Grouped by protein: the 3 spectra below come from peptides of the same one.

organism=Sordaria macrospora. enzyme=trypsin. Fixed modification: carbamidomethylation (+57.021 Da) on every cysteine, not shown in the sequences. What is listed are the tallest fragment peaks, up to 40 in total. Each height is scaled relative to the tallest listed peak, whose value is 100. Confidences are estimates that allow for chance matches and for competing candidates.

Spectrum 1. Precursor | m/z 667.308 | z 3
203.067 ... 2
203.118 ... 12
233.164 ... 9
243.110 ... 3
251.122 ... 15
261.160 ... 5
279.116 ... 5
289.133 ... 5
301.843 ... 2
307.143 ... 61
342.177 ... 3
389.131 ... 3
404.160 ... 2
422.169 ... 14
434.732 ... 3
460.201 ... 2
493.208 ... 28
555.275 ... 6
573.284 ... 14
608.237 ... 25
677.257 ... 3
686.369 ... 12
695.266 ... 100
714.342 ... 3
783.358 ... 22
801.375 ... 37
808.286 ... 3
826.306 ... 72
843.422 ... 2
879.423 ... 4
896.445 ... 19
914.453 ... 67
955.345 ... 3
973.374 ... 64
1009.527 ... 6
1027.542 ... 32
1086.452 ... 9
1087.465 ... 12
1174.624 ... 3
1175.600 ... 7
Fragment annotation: y2+ = 307.143, y3+ = 422.169, y4+ = 493.208, y5+ = 608.237, y6+ = 695.266, y7+ = 826.306, y8+ = 973.374, y9+ = 1086.452, b3+ = 243.110, b4+ = 342.177, b7+ = 714.342, b8+ = 801.375, b9+ = 914.453, b10+ = 1027.542, y2-H2O+ = 289.133, y3-H2O+ = 404.160, y6-H2O+ = 677.257, b8-H2O+ = 783.358, b9-H2O+ = 896.445, b10-H2O+ = 1009.527, internal SD = 203.067, internal LF-CO = 233.164, internal FM-CO = 251.122, internal LF = 261.160, internal FM = 279.116, internal SDAD = 389.131, internal KDES = 460.201, y9+ iso1 = 1087.465
Top hit: ANGVKDESILFMSDADCK (prob. 99%)

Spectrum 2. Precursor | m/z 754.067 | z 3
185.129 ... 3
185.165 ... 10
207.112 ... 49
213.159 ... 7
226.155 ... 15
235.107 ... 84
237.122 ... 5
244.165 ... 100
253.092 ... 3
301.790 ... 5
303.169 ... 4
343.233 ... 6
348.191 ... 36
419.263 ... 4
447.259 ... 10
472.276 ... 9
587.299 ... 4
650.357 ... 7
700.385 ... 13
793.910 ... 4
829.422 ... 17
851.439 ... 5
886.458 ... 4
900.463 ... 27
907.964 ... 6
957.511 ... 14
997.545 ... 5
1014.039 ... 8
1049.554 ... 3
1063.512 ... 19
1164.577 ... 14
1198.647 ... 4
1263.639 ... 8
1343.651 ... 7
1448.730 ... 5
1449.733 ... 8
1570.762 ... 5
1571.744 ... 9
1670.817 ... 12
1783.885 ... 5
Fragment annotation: y2+ = 244.165, y3+ = 343.233, y4+ = 472.276, y5+ = 587.299, y6+ = 700.385, y7+ = 829.422, y8+ = 900.463, y10+ = 1164.577, y11+ = 1263.639, b2+ = 235.107, b3+ = 348.191, b4+ = 447.259, b9+ = 997.545, y2-H2O+ = 226.155, b8-H2O+ = 851.439, a2+ = 207.112, a4+ = 419.263, internal AI = 185.129, internal IV-CO = 185.165, internal IV = 213.159, internal DH = 253.092
Top hit: YAIVIDHGKVTYAELDEVPK (prob. 99%)

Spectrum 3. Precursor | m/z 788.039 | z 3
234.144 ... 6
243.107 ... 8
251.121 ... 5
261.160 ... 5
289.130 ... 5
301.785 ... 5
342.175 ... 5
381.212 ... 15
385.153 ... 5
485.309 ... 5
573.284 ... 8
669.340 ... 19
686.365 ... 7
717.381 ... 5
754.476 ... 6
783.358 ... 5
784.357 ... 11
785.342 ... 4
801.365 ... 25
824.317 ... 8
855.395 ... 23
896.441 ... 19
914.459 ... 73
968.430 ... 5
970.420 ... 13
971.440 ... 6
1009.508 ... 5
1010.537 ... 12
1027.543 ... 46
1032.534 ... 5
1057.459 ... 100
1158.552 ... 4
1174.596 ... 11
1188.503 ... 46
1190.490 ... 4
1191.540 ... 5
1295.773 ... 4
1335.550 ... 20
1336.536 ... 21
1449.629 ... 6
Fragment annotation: y2+ = 234.144, y3+ = 381.212, y5+ = 669.340, y6+ = 784.357, y7+ = 855.395, y8+ = 970.420, y9+ = 1057.459, y10+ = 1188.503, y11+ = 1335.550, b3+ = 243.107, b4+ = 342.175, b8+ = 801.365, b9+ = 914.459, b10+ = 1027.543, b11+ = 1174.596, b8-H2O+ = 783.358, b9-H2O+ = 896.441, b10-H2O+ = 1009.508, internal LF = 261.160, internal CK = 289.130
Top hit: ANGVKDESILFMSDADCKFSK (prob. 99%)

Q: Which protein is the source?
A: Thioredoxin peroxidase (SMACR_02880, A0A8S8ZX63).

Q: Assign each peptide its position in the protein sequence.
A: ANGVKDESILFMSDADCK (100-117), ANGVKDESILFMSDADCKFSK (100-120), YAIVIDHGKVTYAELDEVPK (133-152).

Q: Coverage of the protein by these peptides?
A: Out of 166 residues, 41; that is 25%.